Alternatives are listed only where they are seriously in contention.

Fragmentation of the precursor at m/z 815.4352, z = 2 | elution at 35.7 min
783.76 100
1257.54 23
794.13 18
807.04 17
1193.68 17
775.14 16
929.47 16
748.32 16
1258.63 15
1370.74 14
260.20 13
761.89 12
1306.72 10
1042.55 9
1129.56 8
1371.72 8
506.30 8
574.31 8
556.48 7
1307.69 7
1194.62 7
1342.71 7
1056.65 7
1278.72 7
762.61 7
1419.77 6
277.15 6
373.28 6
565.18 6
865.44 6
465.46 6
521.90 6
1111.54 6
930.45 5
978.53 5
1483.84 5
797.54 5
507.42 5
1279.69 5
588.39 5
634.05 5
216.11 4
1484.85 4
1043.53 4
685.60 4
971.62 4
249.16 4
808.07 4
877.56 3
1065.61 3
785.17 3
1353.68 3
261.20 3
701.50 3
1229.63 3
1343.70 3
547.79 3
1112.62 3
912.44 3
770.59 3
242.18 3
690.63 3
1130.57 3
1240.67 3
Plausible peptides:
- [+43.0058]-M[+15.9949]NLRPEEISQIIK, probability 0.65
Neutral mass: 1628.856 Da
Marked peaks: 242.18 -> y2-H2O; 260.20 -> y2; 277.15 -> a2; 373.28 -> y3; 574.31 -> b4; 588.39 -> y5; 701.50 -> y6; 912.44 -> b7-NH3; 929.47 -> b7; 930.45 -> b7 iso1; 1042.55 -> b8; 1043.53 -> b8 iso1; 1056.65 -> y9; 1111.54 -> b9-H2O; 1129.56 -> b9; 1130.57 -> b9 iso1; 1229.63 -> a10; 1240.67 -> b10-NH3; 1257.54 -> b10; 1258.63 -> b10 iso1; 1342.71 -> a11; 1353.68 -> b11-NH3; 1370.74 -> b11; 1371.72 -> b11 iso1; 1483.84 -> b12; 1484.85 -> b12 iso1

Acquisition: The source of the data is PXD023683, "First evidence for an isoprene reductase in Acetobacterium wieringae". Recorded for this sample: organism: enrichment culture (Acetobacterium wieringae and Comamonas sp.); material: cells; medium: H2/bicarbonate minimal medium; treatment: no isoprene; time: 10 days. The proteins underwent trypsin digestion. Instrument: Orbitrap Fusion Lumos, HCD. MS2 resolution: low (0.5 m/z tolerance).